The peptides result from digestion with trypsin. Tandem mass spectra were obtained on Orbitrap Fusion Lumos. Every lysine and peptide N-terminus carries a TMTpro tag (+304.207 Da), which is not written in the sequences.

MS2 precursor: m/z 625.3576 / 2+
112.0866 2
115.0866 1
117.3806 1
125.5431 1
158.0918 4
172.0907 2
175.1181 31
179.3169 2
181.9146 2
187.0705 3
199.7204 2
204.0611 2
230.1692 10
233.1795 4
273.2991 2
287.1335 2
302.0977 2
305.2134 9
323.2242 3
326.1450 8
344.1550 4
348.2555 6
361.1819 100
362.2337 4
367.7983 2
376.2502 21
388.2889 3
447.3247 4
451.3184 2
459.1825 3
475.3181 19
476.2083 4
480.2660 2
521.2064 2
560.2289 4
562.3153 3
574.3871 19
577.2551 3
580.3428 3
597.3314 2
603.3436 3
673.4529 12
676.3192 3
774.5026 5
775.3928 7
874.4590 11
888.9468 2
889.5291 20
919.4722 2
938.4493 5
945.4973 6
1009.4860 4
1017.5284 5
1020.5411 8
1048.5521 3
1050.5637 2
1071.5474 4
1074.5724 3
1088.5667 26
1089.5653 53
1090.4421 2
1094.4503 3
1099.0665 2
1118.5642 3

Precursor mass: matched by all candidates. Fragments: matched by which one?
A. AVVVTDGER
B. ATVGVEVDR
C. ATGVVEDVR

Choice A (AVVVTDGER). Tally of matched b and y ions: 13 for A, 3 for B and 3 for C.

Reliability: 99%
Annotation: imm(R-NH3) 112.0866, y1-NH3 158.0918, y1 175.1181, internal GE 187.0705, y2-NH3 287.1335, internal DGE 302.0977, tag ion 305.2134, y3-NH3 344.1550, a1 348.2555, y3 361.1819, b1 376.2502, a2 447.3247, y4-NH3 459.1825, b2 475.3181, y4 476.2083, y5-NH3 560.2289, b3 574.3871, y5 577.2551, b4 673.4529, y6 676.3192, b5 774.5026, y7 775.3928, y8 874.4590, b6 889.5291